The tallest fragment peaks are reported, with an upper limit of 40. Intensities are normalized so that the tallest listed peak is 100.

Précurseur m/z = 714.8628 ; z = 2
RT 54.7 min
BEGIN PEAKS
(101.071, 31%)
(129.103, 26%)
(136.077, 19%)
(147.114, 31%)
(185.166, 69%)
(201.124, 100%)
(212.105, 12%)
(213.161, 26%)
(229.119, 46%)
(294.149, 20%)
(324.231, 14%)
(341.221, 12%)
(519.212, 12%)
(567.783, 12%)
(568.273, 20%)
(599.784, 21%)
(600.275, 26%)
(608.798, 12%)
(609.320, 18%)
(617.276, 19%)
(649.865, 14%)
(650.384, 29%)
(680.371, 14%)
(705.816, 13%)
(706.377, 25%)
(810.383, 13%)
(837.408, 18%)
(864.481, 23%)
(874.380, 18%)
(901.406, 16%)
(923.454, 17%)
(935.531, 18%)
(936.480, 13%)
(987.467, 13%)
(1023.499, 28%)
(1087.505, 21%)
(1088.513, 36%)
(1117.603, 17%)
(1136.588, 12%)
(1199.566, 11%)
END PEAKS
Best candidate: LVQTLEQHDAM[Oxidation]K (prob. 0.99)
Chemical formula: C60H101N17O21S; Calculated mass: 1427.7079 Da; Cleavages seen: 7 of 11; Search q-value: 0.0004; Protein's organism: Saccharomyces cerevisiae; Precursor neutral mass: 1427.711 Da; Cleavage: one end was not made by the enzyme; Residues whose order the peaks leave open: L1-V2, E6-Q7, H8-A10
Peak assignments: Imm-Q 101.07 | y1-H2O 129.10 | y1 147.11 | a2 185.17 | b2 213.16 | y2 294.15 | b3 341.22 | y10-H2O^2+ 599.78 | y10-NH3^2+ 600.28 | y5 617.28 | y7-CH4SO 810.38 | y7 874.38 | y8 987.47 | y9 1088.51

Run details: The sample was prepared from Saccharomyces cerevisiae. The study screens AMPylated (and phosphorylated) proteins in yeast mitochondria from wild-type cells and cells lacking the SelO-family AMPylase Fmp40. Percoll-purified mitochondria from both strains were analysed label-free, alongside Trx3-myc pull-downs from both backgrounds. A role for Atp16 serine 29 modification in ATP synthase coupling was then tested with point mutants. Sample details: material: mitochondria; genotype: fmp40 deletion; method: Orbitrap Exploris 480, DDA positive mode. The peptides come from proteins digested with trypsin. For these spectra the fragmentation method was HCD.